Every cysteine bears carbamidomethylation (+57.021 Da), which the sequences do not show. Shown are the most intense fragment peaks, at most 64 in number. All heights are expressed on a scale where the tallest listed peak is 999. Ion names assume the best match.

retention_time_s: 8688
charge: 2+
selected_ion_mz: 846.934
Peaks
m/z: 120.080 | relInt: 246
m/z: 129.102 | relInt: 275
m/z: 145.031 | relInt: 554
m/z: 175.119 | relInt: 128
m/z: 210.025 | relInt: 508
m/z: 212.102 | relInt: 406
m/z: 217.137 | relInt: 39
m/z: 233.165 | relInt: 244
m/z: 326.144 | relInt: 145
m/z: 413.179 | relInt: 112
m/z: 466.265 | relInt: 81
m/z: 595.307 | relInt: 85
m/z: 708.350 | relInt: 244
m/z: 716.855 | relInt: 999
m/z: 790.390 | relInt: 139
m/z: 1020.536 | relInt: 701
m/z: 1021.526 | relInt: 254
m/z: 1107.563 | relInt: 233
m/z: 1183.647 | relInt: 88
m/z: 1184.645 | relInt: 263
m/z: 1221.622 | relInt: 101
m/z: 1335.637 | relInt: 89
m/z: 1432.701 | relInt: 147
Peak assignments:
466.27  y4
595.31  y5 +E
1020.54  y9
1107.56  y10 +S
1432.70  y13 +PNN
716.86  y13^2
790.39  y14^2 +F
129.10  y1-18
233.17  a2
212.10  internal PN
326.14  internal PNN
413.18  internal PNNS
120.08  imm. F
Putative peptide: IFPNNSPTNLEFTAK, probability 99%
Elemental formula: C77H117N19O24
Share of listed intensity explained: 63%
Bond coverage: 6 of 14
Source protein: Uncharacterized protein (PP_1959, Q88LH3)
Position in protein: 136-150

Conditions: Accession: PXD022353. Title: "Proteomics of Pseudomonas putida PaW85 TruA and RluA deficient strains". Species: Pseudomonas putida KT2440. Experimental condition: strain: PaW85 (KT2440 isogenic); material: whole cells; genotype: wild type; medium: M9 glucose + casamino acids; time: mid-log phase. The proteins underwent trypsin digestion. The experiment used LTQ Orbitrap XL as its mass spectrometer.